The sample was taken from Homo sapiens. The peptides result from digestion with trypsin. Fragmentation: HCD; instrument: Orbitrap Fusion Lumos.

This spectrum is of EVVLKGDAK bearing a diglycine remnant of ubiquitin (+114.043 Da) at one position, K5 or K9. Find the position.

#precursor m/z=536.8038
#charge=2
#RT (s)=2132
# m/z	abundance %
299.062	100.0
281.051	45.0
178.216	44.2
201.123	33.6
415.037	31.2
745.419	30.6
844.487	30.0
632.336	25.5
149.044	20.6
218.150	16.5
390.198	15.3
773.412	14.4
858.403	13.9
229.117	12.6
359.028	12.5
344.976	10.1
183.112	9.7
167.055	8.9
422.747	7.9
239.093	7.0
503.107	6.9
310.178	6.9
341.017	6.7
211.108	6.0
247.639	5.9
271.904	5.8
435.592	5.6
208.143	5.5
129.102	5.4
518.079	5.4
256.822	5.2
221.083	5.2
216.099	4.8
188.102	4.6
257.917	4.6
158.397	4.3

Fits K5, not K9: y2 at 218.150 and y4 at 390.198. It is on K5, making the peptide EVVLK(gg)GDAK.

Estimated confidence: 0.99
Ion assignments:
* 129.102 = y1-H2O
* 201.123 = a2
* 211.108 = b2-H2O
* 218.150 = y2
* 229.117 = b2
* 310.178 = b3-H2O
* 390.198 = y4
* 422.747 = y7 2+
* 632.336 = y5
* 745.419 = y6
* 844.487 = y7